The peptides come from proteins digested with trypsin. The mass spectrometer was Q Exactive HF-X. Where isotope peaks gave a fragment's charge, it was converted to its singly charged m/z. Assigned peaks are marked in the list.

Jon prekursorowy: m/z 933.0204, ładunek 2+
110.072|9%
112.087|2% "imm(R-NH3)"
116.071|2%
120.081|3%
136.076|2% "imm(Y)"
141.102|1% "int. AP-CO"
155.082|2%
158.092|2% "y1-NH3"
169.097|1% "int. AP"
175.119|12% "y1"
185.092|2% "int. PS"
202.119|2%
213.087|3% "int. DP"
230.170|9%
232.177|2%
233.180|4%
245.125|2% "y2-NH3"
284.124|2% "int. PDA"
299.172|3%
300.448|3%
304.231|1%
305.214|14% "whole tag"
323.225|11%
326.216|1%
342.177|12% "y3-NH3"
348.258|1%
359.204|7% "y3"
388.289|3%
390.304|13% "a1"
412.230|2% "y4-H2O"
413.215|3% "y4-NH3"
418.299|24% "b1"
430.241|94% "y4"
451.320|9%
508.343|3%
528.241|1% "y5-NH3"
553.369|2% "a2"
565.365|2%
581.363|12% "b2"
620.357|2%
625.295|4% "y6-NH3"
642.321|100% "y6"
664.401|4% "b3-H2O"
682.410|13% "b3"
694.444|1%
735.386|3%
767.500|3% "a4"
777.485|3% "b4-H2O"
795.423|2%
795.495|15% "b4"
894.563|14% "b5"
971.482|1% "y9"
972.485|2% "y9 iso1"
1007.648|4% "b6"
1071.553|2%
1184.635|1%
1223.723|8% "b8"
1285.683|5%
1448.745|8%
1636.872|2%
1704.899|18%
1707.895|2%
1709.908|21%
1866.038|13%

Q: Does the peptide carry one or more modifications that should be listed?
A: Yes. To report: a TMTpro tag on the N-terminus.

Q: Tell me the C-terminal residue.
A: Arginine, symbol R.

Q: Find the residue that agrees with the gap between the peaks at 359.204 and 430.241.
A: A gap of 71.037 fits alanine (A), residue mass 71.037.

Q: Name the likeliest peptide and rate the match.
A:
1. (tmtpro)-LYTLVLTDPDAPSR (0.99)

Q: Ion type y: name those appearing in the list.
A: y1, y3, y4, y6 and y9.

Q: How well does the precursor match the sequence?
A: The error is -0.2 ppm relative to the theoretical m/z of 933.0206.

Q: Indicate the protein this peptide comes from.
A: Phosphatidylethanolamine-binding protein 1 (PEBP1, P30086), residues 63 to 76.